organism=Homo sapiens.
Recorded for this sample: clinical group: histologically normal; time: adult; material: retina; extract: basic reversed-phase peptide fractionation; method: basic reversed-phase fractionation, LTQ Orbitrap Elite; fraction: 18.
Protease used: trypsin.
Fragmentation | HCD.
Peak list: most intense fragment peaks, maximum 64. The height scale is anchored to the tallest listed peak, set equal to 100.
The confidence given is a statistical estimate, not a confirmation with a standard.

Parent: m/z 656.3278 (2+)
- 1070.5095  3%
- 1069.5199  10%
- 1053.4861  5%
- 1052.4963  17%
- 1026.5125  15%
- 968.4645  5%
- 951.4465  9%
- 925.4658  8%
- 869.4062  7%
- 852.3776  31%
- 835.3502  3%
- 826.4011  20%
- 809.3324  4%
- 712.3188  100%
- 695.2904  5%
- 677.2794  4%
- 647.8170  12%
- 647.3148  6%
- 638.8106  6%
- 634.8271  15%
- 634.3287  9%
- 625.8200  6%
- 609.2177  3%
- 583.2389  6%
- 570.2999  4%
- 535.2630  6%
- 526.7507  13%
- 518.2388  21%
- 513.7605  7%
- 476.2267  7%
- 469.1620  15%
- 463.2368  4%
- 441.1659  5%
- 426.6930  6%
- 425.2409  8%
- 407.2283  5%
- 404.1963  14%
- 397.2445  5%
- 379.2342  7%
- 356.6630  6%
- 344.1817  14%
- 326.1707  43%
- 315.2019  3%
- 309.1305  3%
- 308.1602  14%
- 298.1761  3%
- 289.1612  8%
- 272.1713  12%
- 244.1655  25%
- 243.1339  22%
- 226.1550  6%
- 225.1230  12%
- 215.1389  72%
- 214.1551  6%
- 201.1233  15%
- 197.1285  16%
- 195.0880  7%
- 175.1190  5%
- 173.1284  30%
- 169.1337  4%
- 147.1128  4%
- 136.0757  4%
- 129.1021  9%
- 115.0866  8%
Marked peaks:
129.10: y1-H2O
147.11: y1
173.13: int(TV-CO)
195.09: int(GH)
201.12: int(TV)
215.14: a2
225.12: b2-H2O
226.16: y2-H2O
243.13: b2
244.17: y2
309.13: int(GHN)
326.17: b3-H2O
344.18: b3
356.66: y6++
404.20: y3
425.24: b4-H2O
426.69: y7-NH3++
469.16: int(GHNC(cam))
476.23: y8-NH3++
518.24: y4
526.75: y9-NH3++
535.26: y9++
647.82: prec-NH3++
695.29: y6-NH3
712.32: y6
852.38: y7-NH3
869.41: y7
951.45: y8-NH3
968.46: y8
1052.50: y9-NH3
1069.52: y9
Peptide: EITVR(cit)GHNC(cam)PK
Certainty: high
Modified residues: citrullination on R5 and carbamidomethylation on C9; Monoisotopic mass: 1310.6401 Da; Precursor error: +0.7 ppm; Organism: Homo sapiens; Order taken from the database: E1-I2, G6-H7